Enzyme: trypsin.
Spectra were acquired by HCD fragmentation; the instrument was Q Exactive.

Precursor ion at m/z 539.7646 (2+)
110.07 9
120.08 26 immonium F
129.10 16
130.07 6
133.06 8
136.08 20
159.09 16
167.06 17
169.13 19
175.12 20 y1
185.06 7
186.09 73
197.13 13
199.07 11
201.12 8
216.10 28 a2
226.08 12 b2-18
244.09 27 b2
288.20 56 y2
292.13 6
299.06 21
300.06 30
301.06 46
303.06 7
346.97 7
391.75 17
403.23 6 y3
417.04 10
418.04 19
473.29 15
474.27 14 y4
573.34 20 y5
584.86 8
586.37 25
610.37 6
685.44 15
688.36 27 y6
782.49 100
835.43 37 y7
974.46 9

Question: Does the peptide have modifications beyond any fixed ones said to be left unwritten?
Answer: The answer is no.

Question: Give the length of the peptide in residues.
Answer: Number of residues: 9.

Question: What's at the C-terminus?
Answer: Arginine [R].

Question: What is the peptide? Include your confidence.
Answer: NEFDVADLR
Reliability: 99%
Other candidates: none close

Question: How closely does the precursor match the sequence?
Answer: The calculated m/z comes out at 539.7618, for an error of +5.1 ppm.

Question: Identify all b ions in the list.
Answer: b2.